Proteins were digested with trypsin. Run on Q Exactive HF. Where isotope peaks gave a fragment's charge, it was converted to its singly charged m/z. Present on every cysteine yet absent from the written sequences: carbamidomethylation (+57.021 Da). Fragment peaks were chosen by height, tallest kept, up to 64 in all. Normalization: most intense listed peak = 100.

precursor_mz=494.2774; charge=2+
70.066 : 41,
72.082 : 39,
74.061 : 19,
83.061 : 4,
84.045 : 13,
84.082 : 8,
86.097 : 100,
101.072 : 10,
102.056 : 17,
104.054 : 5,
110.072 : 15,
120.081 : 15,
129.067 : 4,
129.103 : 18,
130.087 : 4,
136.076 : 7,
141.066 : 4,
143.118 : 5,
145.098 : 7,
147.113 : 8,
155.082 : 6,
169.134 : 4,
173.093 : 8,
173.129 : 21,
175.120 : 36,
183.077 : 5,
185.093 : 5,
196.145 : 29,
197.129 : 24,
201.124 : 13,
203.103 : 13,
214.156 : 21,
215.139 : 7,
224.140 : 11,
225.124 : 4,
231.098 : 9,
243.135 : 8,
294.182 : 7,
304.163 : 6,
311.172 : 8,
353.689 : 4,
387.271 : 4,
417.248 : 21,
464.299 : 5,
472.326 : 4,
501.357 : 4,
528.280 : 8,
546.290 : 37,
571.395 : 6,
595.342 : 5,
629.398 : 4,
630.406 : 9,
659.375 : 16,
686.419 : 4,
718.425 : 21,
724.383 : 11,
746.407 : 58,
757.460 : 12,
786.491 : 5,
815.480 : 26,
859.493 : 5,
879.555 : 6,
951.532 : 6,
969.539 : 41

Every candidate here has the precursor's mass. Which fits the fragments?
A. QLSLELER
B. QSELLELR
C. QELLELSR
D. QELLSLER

Option A.

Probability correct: 0.99
Ions assigned: 86.097: imm L/I, 746.407: y(6), 546.290: y(4), 175.120: y(1), 417.248: y(3), 214.156: a(2), 102.056: imm E, 659.375: y(5), 84.045: imm E-H2O, 224.140: b(2)-H2O, 101.072: a(1), 528.280: y(4)-H2O, 311.172: b(3)-H2O, 304.163: y(2), 859.493: y(7), 225.124: b(2)-NH3